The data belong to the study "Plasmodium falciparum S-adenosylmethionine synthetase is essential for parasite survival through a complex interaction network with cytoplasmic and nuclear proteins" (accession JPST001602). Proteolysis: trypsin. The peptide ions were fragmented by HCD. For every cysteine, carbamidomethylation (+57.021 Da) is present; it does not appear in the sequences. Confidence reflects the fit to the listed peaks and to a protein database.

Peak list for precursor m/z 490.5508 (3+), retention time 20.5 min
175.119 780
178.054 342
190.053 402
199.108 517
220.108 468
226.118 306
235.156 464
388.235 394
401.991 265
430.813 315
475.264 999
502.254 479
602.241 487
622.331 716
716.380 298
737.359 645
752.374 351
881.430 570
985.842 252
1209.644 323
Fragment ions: y1 = 175.119, y3 = 388.235, y4 = 475.264, y5 = 622.331, y6 = 737.359, b5 = 602.241, b2-17 = 226.118
Best candidate: NKEDDMDFSNVR (99%)
Modified residues: none; Molecular formula: C59H92N18O24S; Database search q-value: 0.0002; Neutral mass: 1468.631 Da